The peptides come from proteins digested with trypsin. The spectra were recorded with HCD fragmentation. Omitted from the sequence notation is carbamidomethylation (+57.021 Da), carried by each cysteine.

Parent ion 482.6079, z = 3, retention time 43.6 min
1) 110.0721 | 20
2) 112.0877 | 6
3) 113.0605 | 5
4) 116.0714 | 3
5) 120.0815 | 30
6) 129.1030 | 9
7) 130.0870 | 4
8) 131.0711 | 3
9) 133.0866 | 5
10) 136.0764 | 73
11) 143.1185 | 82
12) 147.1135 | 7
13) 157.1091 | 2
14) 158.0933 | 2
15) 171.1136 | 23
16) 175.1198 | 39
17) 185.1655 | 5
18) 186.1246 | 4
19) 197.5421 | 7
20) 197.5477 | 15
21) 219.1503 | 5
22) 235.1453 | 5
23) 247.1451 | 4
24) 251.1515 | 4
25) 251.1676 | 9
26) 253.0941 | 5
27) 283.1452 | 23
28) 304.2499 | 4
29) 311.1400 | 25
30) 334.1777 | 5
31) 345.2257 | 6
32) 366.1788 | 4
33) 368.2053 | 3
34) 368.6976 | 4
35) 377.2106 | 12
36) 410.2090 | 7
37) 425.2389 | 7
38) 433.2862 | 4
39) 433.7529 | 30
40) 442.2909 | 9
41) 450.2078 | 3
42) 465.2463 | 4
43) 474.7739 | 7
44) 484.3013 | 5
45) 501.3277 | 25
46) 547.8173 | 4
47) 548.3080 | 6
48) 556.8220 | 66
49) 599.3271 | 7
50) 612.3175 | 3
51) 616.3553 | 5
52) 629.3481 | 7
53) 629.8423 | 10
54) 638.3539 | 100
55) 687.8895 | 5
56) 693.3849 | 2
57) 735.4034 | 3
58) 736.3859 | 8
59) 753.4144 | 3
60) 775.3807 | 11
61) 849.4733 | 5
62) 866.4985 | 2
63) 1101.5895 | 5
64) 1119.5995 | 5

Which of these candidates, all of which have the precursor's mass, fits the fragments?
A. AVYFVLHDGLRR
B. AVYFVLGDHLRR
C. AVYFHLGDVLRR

A, i.e. AVYFVLHDGLRR. b and y ions matched: 13 for A, 11 for B and 6 for C.

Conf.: 0.99
Ion assignments: y_10 2+ 638.3539; a_2 143.1185; imm. Y 136.0764; y_9 2+ 556.8220; y_1 175.1198; imm. F 120.0815; y_7 2+ 433.7529; y_4 501.3277; internal YF 311.1400; internal YF-CO 283.1452; b_2 171.1136; imm. H 110.0721; y_6 2+ 377.2106; y_10-NH3 2+ 629.8423; y_4 2+ 251.1676; y_6-NH3 736.3859; internal VYF 410.2090; y_5-NH3 599.3271; y_10-H2O 2+ 629.3481; y_7-NH3 2+ 425.2389; y_8-NH3 2+ 474.7739; imm. R-NH3 112.0877; y_9-NH3 2+ 548.3080; y_11 2+ 687.8895; y_7-NH3 849.4733; y_5 616.3553; b_3 334.1777; y_4-NH3 484.3013; internal HD 253.0941; internal FV-CO 219.1503; internal LH 251.1515; internal LHD 366.1788; y_6-NH3 2+ 368.6976; internal FV 247.1451; internal VLHD 465.2463; y_9-H2O 2+ 547.8173; y_6 753.4144; y_6-H2O 735.4034; y_6-H2O 2+ 368.2053; y_7 866.4985; y_1-H2O 157.1091; y_1-NH3 158.0933